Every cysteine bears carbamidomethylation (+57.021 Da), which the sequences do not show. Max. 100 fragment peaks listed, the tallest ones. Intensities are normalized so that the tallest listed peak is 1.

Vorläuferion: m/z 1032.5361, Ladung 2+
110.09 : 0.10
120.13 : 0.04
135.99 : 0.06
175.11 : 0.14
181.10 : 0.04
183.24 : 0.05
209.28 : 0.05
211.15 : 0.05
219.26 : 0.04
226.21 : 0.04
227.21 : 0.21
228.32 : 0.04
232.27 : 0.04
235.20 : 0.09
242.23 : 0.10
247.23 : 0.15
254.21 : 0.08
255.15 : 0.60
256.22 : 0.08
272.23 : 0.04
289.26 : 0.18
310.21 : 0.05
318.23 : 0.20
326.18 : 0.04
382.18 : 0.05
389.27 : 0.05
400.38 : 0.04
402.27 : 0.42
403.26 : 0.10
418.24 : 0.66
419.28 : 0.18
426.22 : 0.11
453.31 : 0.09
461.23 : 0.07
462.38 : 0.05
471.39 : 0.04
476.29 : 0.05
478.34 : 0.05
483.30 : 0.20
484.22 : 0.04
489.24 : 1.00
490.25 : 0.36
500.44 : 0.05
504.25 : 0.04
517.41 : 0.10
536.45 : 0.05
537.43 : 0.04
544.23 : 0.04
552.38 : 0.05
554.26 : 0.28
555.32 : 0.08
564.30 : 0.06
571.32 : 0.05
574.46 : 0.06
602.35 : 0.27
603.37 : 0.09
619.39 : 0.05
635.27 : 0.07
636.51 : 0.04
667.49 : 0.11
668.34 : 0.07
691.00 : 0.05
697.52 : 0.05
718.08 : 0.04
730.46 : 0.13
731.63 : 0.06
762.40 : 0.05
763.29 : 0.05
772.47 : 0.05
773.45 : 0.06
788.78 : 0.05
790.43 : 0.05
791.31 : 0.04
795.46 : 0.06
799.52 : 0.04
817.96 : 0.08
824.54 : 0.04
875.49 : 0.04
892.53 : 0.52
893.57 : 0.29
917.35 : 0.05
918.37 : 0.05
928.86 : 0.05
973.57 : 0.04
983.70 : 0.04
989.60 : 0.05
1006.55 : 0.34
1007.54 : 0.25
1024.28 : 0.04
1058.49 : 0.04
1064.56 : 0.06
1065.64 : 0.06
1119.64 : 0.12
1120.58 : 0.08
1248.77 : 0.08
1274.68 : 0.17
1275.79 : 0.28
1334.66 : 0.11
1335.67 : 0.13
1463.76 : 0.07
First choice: [Delta:H(2)C(2)]-VEYALQSQINPQLAGHGGR, probability 0.90
Explained intensity: 60%
Cleavages seen: 16 of 18
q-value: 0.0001
Neutral mass: 2063.058 Da
Residues whose order the peaks leave open: V1-E2, S7-Q8
Annotation: 489.24 -> b4, 418.24 -> b3, 255.15 -> b2, 892.53 -> y9, 490.25 -> b4 isotope, 1006.55 -> y10, 893.57 -> y9 isotope, 554.26 -> y6, 602.35 -> b5, 1007.54 -> y10 isotope, 227.21 -> a2, 483.30 -> y5, 419.28 -> b3 isotope, 289.26 -> y3, 175.11 -> y1, 730.46 -> b6, 1119.64 -> y11, 1334.66 -> y13, 426.22 -> y4, 667.49 -> y7, 110.09 -> immonium H, 603.37 -> b5 isotope, 555.32 -> y6 isotope, 1120.58 -> y11 isotope, 461.23 -> a4, 795.46 -> y8, 731.63 -> b6 isotope, 989.60 -> y10-NH3, 1058.49 -> b9, 484.22 -> y5 isotope, 799.52 -> b7-H2O, 875.49 -> y9-NH3, 232.27 -> y2, 272.23 -> y3-NH3, 471.39 -> b4-H2O

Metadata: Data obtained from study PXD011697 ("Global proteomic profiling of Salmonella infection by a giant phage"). Conditions of this sample: organism: Salmonella enterica serovar Typhimurium; material: cells; medium: M9CA medium with glucose. The protease used was trypsin. The measurements were made on Orbitrap Fusion Lumos. Expect fragment mass errors of up to 0.5 m/z.